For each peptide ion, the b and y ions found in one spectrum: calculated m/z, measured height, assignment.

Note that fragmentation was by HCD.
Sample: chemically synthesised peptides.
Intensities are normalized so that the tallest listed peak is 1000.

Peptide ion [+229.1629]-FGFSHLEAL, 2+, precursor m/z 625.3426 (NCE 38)
```text
> (132.102 60) y1
> (203.139 50) y2
> (377.239 30) b1
> (403.213 1000) b5(2+)
> (434.260 50) b2
> (459.755 200) b6(2+)
> (524.277 320) b7(2+)
> (559.795 70) b8(2+)
> (581.328 190) b3
> (582.325 50) y5
> (668.361 830) b4
> (669.357 210) y6
> (805.419 210) b5
> (918.503 10) b6
```

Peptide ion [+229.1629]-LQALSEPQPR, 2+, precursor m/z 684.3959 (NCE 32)
```text
> (175.119 220) y1
> (272.172 150) y2
> (343.254 400) b1
> (471.313 200) b2
> (497.283 1000) y4
> (542.350 190) b3
> (626.326 60) y5
> (655.434 150) b4
> (713.358 120) y6
> (742.466 120) b5
> (826.442 80) y7
> (871.509 600) b6
> (897.479 110) y8
> (1025.537 190) y9
> (1096.620 110) b8
```

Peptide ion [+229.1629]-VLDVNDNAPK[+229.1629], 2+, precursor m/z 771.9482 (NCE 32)
```text
> (329.239 448) b1
> (376.276 69) y1
> (442.323 207) b2
> (473.328 1000) y2
> (544.366 172) y3
> (557.350 759) b3
> (656.418 172) b4
> (658.409 448) y4
> (770.461 103) b5
> (773.435 103) y5
> (885.488 448) b6
> (887.478 207) y6
> (986.547 276) y7
> (999.531 207) b7
> (1070.568 310) b8
> (1101.574 138) y8
> (1214.658 207) y9
```

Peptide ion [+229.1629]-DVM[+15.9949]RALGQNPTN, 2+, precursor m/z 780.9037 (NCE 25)
```text
> (133.061 20) y1
> (234.108 40) y2
> (331.161 600) y3
> (345.197 330) b1
> (444.266 90) b2
> (445.204 200) y4
> (466.265 10) b6(2+)
> (494.776 20) b7(2+)
> (558.805 90) b8(2+)
> (573.263 30) y5
> (591.301 30) b3
> (615.827 570) b9(2+)
> (630.284 120) y6
> (664.353 150) b10(2+)
> (714.877 1000) b11(2+)
> (743.368 50) y7
> (814.405 30) y8
> (818.439 40) b5
> (931.523 90) b6
> (970.506 20) y9
> (988.545 20) b7
> (1116.603 50) b8
> (1230.646 110) b9
```

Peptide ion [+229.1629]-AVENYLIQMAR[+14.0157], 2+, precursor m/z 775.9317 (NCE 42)
```text
> (189.135 1000) y1
> (260.172 90) y2
> (301.207 820) b1
> (400.276 280) b2
> (519.271 100) y4
> (529.318 300) b3
> (632.355 110) y5
> (643.361 750) b4
> (745.439 60) y6
> (806.425 750) b5
> (908.502 60) y7
> (919.509 420) b6
> (1022.545 120) y8
> (1032.593 120) b7
> (1151.588 70) y9
> (1160.651 50) b8
> (1250.656 80) y10
```

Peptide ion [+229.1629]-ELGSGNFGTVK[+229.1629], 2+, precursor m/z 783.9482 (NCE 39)
```text
> (359.213 1000) b1
> (376.276 770) y1
> (472.297 330) b2
> (475.344 270) y2
> (476.277 10) y7(2+)
> (529.318 210) b3
> (576.392 130) y3
> (616.350 160) b4
> (633.413 310) y4
> (673.372 120) b5
> (780.482 150) y5
> (787.415 300) b6
> (894.525 50) y6
> (934.483 120) b7
> (951.546 90) y7
> (991.505 90) b8
> (1038.578 50) y8
> (1092.552 120) b9
> (1095.600 140) y9
> (1191.621 60) b10
> (1208.684 130) y10
```

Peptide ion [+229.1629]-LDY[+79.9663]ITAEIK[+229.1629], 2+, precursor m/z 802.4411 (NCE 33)
```text
> (343.254 540) b1
> (376.276 1000) y1
> (458.281 940) b2
> (489.360 660) y2
> (618.402 290) y3
> (689.440 280) y4
> (701.311 260) b3
> (790.487 440) y5
> (814.395 310) b4
> (903.571 140) y6
> (915.443 130) b5
> (986.480 130) b6
> (1115.522 350) b7
> (1146.601 290) y7
> (1228.606 230) b8
> (1261.628 200) y8
```

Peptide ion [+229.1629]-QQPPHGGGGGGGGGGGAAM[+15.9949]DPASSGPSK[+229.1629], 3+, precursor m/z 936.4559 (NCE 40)
```text
> (280.684 50) y3(2+)
> (358.229 460) b1
> (376.276 230) y1
> (409.230 80) b5(2+)
> (437.740 70) b6(2+)
> (463.308 70) y2
> (466.251 100) b7(2+)
> (480.272 50) y8(2+)
> (486.287 1000) b2
> (494.762 70) b8(2+)
> (523.272 100) b9(2+)
> (551.783 100) b10(2+)
> (560.361 410) y3
> (580.294 90) b11(2+)
> (583.340 140) b3
> (608.805 90) b12(2+)
> (617.382 540) y4
> (637.315 90) b13(2+)
> (665.826 140) b14(2+)
> (694.337 150) b15(2+)
> (704.414 440) y5
> (722.848 480) b16(2+)
> (758.366 270) b17(2+)
> (791.446 500) y6
> (793.885 100) b18(2+)
> (817.452 280) b5
> (862.483 210) y7
> (874.473 100) b6
> (924.916 20) b20(2+)
> (931.495 70) b7
> (959.536 880) y8
> (988.516 30) b8
> (1045.538 30) b9
> (1074.563 120) y9
> (1159.581 40) b11
> (1216.602 30) b12
> (1273.624 20) b13
> (1330.645 30) b14
> (1387.666 30) b15
> (1444.688 40) b16
> (1515.725 30) b17
> (1586.762 30) b18
```